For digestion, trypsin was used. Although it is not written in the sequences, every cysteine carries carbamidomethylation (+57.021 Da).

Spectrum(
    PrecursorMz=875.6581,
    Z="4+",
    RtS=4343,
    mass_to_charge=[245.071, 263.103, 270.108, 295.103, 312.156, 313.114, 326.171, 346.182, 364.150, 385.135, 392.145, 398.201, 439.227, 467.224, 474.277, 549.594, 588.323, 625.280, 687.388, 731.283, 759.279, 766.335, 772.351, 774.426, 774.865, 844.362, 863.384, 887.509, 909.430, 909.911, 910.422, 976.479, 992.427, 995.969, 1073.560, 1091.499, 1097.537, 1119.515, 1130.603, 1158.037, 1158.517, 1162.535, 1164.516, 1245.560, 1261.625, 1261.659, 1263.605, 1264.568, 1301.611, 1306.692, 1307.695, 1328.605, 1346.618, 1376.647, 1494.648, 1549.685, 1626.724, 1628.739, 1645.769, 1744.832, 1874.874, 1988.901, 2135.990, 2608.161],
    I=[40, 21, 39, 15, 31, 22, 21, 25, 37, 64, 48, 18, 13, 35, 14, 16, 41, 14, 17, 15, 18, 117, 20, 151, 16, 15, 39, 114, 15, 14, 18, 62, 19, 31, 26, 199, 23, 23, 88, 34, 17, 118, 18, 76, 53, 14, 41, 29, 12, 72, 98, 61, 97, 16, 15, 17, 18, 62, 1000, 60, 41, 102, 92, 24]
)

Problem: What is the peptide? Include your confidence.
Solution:
- VETHPSDPLDATTFDEVPGDDMGWLSVNKGNR 0.99

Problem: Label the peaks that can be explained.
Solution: 263.103 [internal FD]; 270.108 [internal PGD]; 312.156 [b3-H2O]; 326.171 [internal DPL]; 346.182 [y3]; 364.150 [internal TFD]; 385.135 [internal PGDD]; 392.145 [internal FDE]; 439.227 [a4]; 467.224 [b4]; 474.277 [y4]; 588.323 [y5]; 625.280 [internal PSDPLD]; 687.388 [y6]; 766.335 [b7]; 774.426 [y7]; 774.865 [y14²⁺]; 863.384 [b8]; 887.509 [y8]; 976.479 [b9]; 995.969 [b19-H2O²⁺]; 1091.499 [b10]; 1130.603 [y10]; 1162.535 [b11]; 1245.560 [b12-H2O]; 1261.659 [y11]; 1263.605 [b12]; 1346.618 [b13-H2O]; 1376.647 [y12]; 1626.724 [b15]; 1628.739 [y15-NH3]; 1645.769 [y15]; 1744.832 [y16]; 1988.901 [y18]; 2135.990 [y19]